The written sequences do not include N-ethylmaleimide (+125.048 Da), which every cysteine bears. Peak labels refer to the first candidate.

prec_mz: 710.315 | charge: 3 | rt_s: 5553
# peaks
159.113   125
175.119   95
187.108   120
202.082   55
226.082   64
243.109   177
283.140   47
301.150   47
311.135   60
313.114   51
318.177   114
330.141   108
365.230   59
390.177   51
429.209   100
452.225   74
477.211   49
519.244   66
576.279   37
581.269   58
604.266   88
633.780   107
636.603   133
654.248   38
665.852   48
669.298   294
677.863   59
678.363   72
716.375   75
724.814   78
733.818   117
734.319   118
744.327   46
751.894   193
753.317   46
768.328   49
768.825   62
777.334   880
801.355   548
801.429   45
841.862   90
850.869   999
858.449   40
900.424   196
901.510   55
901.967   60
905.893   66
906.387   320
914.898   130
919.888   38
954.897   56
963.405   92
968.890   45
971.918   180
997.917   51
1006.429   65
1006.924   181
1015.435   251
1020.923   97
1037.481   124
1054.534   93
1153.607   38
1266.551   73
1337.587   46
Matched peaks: 175.119 [y1]; 452.225 [y3]; 581.269 [y4]; 744.327 [y5]; 801.355 [y6]; 900.424 [y7]; 1037.481 [y8]; 519.244 [y8^2]; 1266.551 [y10]; 633.780 [y10^2]; 1337.587 [y11]; 669.298 [y11^2]; 733.818 [y12^2]; 777.334 [y13^2]; 850.869 [y14^2]; 914.898 [y15^2]; 971.918 [y16^2]; 1015.435 [y17^2]; 187.108 [b2]; 301.150 [b3]; 429.209 [b4]; 576.279 [b5]; 724.814 [y12-H2O^2]; 768.328 [y13-H2O^2]; 768.825 [y13-NH3^2]; 841.862 [y14-H2O^2]; 905.893 [y15-H2O^2]; 906.387 [y15-NH3^2]; 963.405 [y16-NH3^2]; 1006.429 [y17-H2O^2]; 1006.924 [y17-NH3^2]; 283.140 [b3-H2O]; 159.113 [a2]; 202.082 [internal SN]; 243.109 [internal NQ]; 330.141 [internal SNQ]; 390.177 [internal NQF]; 477.211 [internal SNQF]; 734.319 [y12^2 iso1]
Candidate peptides:
#1 VSNQFSEANDHVGYENYR [confident]
PTMs: none; Chemical formula: C91H129N27O33; Intensity explained: 79%; From protein: THO complex subunit 2 (tho2, E2QCS8); Precursor neutral mass: 2127.923 Da; Order not fixed by the main ion series: N9-D10, N16-Y17

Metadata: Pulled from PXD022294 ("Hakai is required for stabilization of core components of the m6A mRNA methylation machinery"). Organism of origin: Drosophila melanogaster. Recorded for this sample: strain: S2R+; material: cells; genotype: control knockdown (lacZ dsRNA). The digest was prepared with trypsin. Instrument and fragmentation method: Q Exactive Plus, HCD.